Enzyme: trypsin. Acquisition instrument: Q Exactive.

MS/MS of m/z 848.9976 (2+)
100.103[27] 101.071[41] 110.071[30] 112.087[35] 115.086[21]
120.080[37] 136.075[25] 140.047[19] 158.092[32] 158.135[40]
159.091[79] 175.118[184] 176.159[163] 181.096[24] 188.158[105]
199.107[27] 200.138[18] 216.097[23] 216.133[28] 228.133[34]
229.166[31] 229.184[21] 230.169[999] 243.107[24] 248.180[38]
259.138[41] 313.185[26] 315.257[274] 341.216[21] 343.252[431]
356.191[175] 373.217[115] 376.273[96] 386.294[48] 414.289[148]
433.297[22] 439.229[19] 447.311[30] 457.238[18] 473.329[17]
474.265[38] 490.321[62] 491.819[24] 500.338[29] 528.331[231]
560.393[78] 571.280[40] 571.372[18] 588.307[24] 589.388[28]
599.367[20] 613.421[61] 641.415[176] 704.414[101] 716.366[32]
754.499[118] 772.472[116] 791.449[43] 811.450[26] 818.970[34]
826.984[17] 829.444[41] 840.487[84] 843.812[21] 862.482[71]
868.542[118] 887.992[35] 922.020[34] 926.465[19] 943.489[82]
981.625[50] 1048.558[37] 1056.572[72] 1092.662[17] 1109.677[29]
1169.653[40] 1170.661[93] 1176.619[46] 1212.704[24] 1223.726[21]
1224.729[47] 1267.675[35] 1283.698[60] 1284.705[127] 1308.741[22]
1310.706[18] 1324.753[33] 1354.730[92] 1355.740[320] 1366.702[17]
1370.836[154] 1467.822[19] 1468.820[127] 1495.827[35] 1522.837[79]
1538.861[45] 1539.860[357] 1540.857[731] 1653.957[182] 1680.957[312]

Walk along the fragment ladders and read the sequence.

The precursor is at m/z 848.9976, its charge is 2+, and its neutral mass is 1695.981 Da.

y ions read from the C-terminal end; the starting point is water plus a proton (19.018):
y1 175.118: +156.100 = R
y3 373.217: +198.099 = maybe P + T; order not shown
y4 474.265: +101.048 = T
y5 588.307: +114.042 = N
y6 716.366: +128.059 = Q
y7 829.444: +113.078 = L/I
y8 943.489: +114.045 = N
y9 1056.572: +113.083 = L/I
y10 1169.653: +113.081 = L/I
y11 1283.698: +114.045 = N
y12 1354.730: +71.032 = A
Last y -> MH+ (whole peptide): 342.26 = L/I with the terminal +229.16

b series, read from the N-terminus, starting from a proton (1.007):
b1 343.252: +342.245 = L/I with the terminal +229.16
b2 414.289: +71.037 = A
b3 528.331: +114.042 = N
b4 641.415: +113.084 = L/I
b5 754.499: +113.084 = L/I
b6 868.542: +114.043 = N
b7 981.625: +113.083 = L/I
b8 1109.677: +128.052 = Q
b9 1223.726: +114.049 = N

What the steps support is (+229.16)-LANLLNLQNT[198.099]R; they leave the rest open. I and L are not distinguished.

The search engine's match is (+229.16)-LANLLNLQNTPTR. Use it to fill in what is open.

- PT: calculated 198.100, observed 198.099
The whole peptide comes to 1695.983 Da, against 1695.981 measured.

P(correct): 0.99
Marked peaks:
- intact tag, 230.169
- b1, 343.252
- a1, 315.257
- b3, 528.331
- y1, 175.118
- b4, 641.415
- y3-NH3, 356.191
- b2, 414.289
- b5, 754.499
- b6, 868.542
- y3, 373.217
- y12, 1354.730
- precursor-NH3^2, 840.487
- y8, 943.489
- y9, 1056.572
- a4, 613.421
- y11, 1283.698
- b7, 981.625
- a2, 386.294
- Imm-Q, 101.071
- y7, 829.444
- y2-NH3, 259.138
- y10, 1169.653
- y5-NH3, 571.280
- y4, 474.265
- Imm-R-NH3, 112.087
- y1-NH3, 158.092
- y6, 716.366
- a3, 500.338
- b8, 1109.677
- y5, 588.307
- int NLL, 341.216
- b9, 1223.726
- y8-NH3, 926.465
- y4-NH3, 457.238
- b8-NH3, 1092.662